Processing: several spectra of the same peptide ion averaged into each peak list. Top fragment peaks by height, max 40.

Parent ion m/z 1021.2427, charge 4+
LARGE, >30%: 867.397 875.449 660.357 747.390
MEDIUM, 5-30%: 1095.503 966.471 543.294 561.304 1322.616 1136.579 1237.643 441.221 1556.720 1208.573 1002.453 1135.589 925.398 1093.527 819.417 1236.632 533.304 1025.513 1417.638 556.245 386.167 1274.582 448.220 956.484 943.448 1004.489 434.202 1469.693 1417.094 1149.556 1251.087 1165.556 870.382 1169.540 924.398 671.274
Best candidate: AFATGLPVFM(+15.99)VN(+0.98)TN(+0.98)TWQTSLSLQSFNLEVPVDDHER (confidence 0.80) / anything else (confidence 0.20)
Identified fragments:
434.202,y(7)²⁺
441.221,y(3)
448.220,b(5)
533.304,a(6)
543.294,b(6)-H2O
556.245,y(4)
561.304,b(6)
671.274,y(5)
867.397,y(7)
966.471,y(8)
1093.527,y(19)²⁺
1095.503,y(9)
1208.573,y(10)
1322.616,y(11)
1469.693,y(12)
1556.720,y(13)

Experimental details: Species sampled: Escherichia coli. Spectra were acquired by HCD fragmentation.